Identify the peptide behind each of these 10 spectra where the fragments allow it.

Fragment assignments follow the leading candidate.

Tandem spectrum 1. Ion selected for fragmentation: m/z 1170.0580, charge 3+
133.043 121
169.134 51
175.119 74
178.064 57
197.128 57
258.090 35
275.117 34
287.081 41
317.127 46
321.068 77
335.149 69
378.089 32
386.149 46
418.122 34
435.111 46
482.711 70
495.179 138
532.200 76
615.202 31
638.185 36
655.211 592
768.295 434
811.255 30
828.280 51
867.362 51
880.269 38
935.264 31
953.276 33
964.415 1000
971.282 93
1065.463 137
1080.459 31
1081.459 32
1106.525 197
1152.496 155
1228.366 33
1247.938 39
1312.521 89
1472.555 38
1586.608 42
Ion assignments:
y1 +R	175.119
y2 +C(+57.02)	335.149
y3 +C(+57.02)	495.179
y4 +C(+57.02)	655.211
y5 +I	768.295
y6 +V	867.362
y7 +P	964.415
y7++	482.711
y8 +T	1065.463
y9 +S	1152.496
y10 +C(+57.02)	1312.521
y11 +C(+57.02)	1472.555
y13 +GG	1586.608
b3 +VGC(+57.02)	317.127
b7	811.255
b8 +C(+57.02)	971.282
b10 +PC(+57.02)	1228.366
y4-NH3	638.185
b8-H2O	953.276
internal PV-CO	169.134
internal PV	197.128
internal C(+57.02)P	258.090
internal C(+57.02)C(+57.02)	321.068
internal GC(+57.02)C(+57.02)	378.089
internal C(+57.02)C(+57.02)P	418.122
internal GC(+57.02)C(+57.02)G	435.111
imm. C(cam)	133.043
Candidate peptides:
  VGC(+57.02)C(+57.02)SSC(+57.02)C(+57.02)PC(+57.02)C(+57.02)RGC(+57.02)C(+57.02)GGC(+57.02)C(+57.02)STPVIC(+57.02)C(+57.02)C(+57.02)R selected as M+1 - 0.90

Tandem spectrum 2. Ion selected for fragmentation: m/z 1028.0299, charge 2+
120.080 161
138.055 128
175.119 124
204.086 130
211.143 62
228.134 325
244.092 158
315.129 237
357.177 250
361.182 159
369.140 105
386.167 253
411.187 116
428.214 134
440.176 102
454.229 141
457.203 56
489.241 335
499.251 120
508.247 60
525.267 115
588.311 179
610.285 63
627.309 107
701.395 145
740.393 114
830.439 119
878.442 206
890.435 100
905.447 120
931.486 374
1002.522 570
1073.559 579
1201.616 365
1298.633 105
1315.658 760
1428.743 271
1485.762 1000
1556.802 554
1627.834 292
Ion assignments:
y1 +R	175.119
y3 +AS(+27.99)	361.182
y4 +Q	489.241
y5 +V	588.311
y6 +L	701.395
y7 +E	830.439
y8 +T	931.486
y9 +A	1002.522
y10 +A	1073.559
y11 +Q	1201.616
y12 +N	1315.658
y13 +L	1428.743
y14 +G	1485.762
y15 +A	1556.802
y16 +A	1627.834
b2 +LN	228.134
b3 +E	357.177
b4 +A	428.214
b5 +A	499.251
b7 +AG	627.309
b8 +L	740.393
y12-NH3	1298.633
b4-NH3	411.187
b7-NH3	610.285
internal NE	244.092
internal NEA	315.129
internal NEAA	386.167
Candidate peptides:
  LNEAAAGLNQAATELVQAS(+27.99)R - 0.90

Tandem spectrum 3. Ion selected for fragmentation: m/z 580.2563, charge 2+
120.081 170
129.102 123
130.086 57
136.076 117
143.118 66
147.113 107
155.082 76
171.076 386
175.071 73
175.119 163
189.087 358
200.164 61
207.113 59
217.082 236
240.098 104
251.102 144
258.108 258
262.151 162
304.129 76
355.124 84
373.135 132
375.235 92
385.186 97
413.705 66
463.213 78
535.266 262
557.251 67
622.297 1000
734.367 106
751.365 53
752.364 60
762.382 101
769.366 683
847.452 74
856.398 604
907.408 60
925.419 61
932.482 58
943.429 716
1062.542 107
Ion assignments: no assignments
Candidate peptides: no peptide assigned

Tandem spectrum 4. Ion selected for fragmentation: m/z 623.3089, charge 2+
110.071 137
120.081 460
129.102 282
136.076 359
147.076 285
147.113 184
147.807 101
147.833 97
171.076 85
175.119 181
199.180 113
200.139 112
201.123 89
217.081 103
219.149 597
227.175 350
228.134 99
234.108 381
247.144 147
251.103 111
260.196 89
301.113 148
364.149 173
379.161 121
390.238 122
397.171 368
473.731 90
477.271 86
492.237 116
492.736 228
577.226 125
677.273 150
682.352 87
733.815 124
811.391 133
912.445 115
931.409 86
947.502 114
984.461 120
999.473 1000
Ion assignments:
y1 +R	175.119
y6	682.352
y7 +T(+27.99)	811.391
y8 +T	912.445
y9 +S	999.473
b2 +FV	247.144
a2	219.149
imm. F	120.081
imm. Y	136.076
Candidate peptides:
  FVSTT(+27.99)YSGVTR - 0.80

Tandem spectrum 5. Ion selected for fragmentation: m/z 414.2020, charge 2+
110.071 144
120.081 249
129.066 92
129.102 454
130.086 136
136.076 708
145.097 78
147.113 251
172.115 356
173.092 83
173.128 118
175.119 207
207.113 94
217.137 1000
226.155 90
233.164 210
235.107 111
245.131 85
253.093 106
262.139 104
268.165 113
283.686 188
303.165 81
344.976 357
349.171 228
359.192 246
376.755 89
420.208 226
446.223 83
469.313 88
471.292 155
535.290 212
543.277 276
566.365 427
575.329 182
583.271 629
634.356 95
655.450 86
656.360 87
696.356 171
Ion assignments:
y1 +K	147.113
y2 +S(+27.99)	262.139
y3 +S	349.171
y4 +A	420.208
y5 +Y	583.271
y6 +I	696.356
b2 +MI	245.131
y1-H2O	129.102
y1-NH3	130.086
a2	217.137
internal YA-CO	207.113
internal YA	235.107
imm. Y	136.076
Candidate peptides:
  MIYASS(+27.99)K - 0.85

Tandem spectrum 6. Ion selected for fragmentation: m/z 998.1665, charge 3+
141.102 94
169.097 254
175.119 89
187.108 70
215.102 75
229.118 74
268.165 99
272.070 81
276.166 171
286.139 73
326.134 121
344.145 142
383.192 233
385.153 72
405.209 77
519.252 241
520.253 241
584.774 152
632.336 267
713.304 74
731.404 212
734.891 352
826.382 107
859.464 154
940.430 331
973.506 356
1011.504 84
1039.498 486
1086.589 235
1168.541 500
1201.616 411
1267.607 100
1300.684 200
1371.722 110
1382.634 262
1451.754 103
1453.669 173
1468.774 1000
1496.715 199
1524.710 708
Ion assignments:
y1 +R	175.119
y2 +T	276.166
y3 +E	405.209
y4 +N	519.252
y5 +L	632.336
y6 +V	731.404
y7 +Q	859.464
y8 +N	973.506
y9 +L	1086.589
y10 +D	1201.616
y11 +V	1300.684
y12 +A	1371.722
y13 +P	1468.774
y13++	734.891
b2 +C(+57.02)Q(-17.03)	272.070
b3 +L	385.153
b6 +GDR	713.304
b7 +L	826.382
b8 +N	940.430
b9 +V	1039.498
b9++	520.253
b10 +E	1168.541
b10++	584.774
b11 +V	1267.607
b12 +D	1382.634
b13 +A	1453.669
b14 +A	1524.710
y13-NH3	1451.754
a9	1011.504
a14	1496.715
internal AP-CO	141.102
internal AP	169.097
internal VD-CO	187.108
internal VD	215.102
internal VE	229.118
internal PAV	268.165
internal LGD	286.139
internal EVD-H2O	326.134
internal EVD	344.145
internal PAVD	383.192
Candidate peptides:
  C(+57.02)Q(-17.03)LGDRLNVEVDAAPAVDLNQVLNETR - 0.75

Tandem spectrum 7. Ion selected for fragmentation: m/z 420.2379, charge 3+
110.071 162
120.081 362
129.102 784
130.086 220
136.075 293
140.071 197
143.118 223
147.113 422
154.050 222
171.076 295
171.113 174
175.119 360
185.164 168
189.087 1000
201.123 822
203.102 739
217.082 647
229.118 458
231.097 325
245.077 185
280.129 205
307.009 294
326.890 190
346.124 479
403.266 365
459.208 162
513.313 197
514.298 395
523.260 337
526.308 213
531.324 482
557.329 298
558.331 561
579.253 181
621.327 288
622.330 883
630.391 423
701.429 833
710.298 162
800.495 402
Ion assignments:
y1 +K	147.113
y3 +K(+57.02)A	403.266
y4 +Q	531.324
y5 +V	630.391
y6 +A	701.429
y7 +V	800.495
b2 +TE	231.097
b3 +D	346.124
b4 +I	459.208
y1-H2O	129.102
y1-NH3	130.086
y2-NH3	201.123
y4-H2O	513.313
y4-NH3	514.298
a2	203.102
Candidate peptides:
  TEDIVAVQK(+57.02)AK - 0.75

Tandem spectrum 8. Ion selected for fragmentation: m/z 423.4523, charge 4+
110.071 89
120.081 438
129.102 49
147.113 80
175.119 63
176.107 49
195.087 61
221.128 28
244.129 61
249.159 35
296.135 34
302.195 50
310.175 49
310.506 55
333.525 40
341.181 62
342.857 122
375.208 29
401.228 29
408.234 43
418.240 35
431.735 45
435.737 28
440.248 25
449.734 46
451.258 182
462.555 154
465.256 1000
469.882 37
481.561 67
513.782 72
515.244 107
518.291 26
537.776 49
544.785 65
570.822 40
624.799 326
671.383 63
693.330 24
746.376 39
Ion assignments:
y1 +R	175.119
y4 +SGV	418.240
y7 +PGV	671.383
y10++ +SC(+57.02)R(+14.02)	544.785
y11++ +C(+57.02)	624.799
y12++ +H	693.330
y12+++	462.555
y13+++ +G	481.561
y14+++ +T	515.244
a2	221.128
internal GVS	244.129
internal TGH	296.135
internal PGVS	341.181
imm. H	110.071
imm. F	120.081
Candidate peptides:
  FTGHC(+57.02)SC(+57.02)R(+14.02)PGVSGVR - 0.85

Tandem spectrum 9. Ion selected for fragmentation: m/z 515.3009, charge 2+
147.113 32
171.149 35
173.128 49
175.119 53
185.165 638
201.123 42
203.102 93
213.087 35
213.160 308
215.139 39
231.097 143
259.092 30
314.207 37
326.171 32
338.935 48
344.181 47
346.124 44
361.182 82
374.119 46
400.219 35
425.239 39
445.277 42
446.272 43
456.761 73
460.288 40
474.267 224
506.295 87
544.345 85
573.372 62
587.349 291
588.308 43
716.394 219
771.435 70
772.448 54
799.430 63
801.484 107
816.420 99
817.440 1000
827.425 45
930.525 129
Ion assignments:
y1 +R	175.119
y3 +AS(+27.99)	361.182
y4 +I	474.267
y5 +I	587.349
y6 +E	716.394
y7 +T	817.440
y8 +L	930.525
b2 +VL	213.160
b3 +T	314.207
y7-H2O	799.430
y7-H2O++	400.219
y8-H2O++	456.761
b4-H2O	425.239
a2	185.165
precursor-H2O++	506.295
internal TE-CO	203.102
internal TE-H2O	213.087
internal LT	215.139
internal TE	231.097
internal LTE-H2O	326.171
internal LTE	344.181
Candidate peptides:
  VLTEIIAS(+27.99)R - 0.85

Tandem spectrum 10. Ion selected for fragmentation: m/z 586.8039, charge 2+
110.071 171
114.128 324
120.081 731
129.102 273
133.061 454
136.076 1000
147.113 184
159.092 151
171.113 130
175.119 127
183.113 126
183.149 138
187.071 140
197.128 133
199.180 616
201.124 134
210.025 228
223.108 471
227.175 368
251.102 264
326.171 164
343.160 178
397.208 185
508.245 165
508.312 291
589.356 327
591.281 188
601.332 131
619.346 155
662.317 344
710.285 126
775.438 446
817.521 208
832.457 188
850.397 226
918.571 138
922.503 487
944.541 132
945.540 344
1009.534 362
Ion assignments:
y1 +K	147.113
y5	589.356
y6 +W	775.438
y7 +F	922.503
y8 +S	1009.534
b2 +YS	251.102
y1-H2O	129.102
a2	223.108
internal TV-H2O	183.113
internal TV	201.124
imm. F	120.081
imm. Y	136.076
imm. W	159.092
Candidate peptides:
  YSFWLT(+27.99)TVK - 0.45
  YSFWLTT(+27.99)VK - 0.45

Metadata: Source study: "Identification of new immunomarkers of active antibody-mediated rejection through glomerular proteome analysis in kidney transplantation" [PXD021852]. Sample from Homo sapiens. Cleaved with trypsin. Instrument used: Orbitrap Fusion Lumos.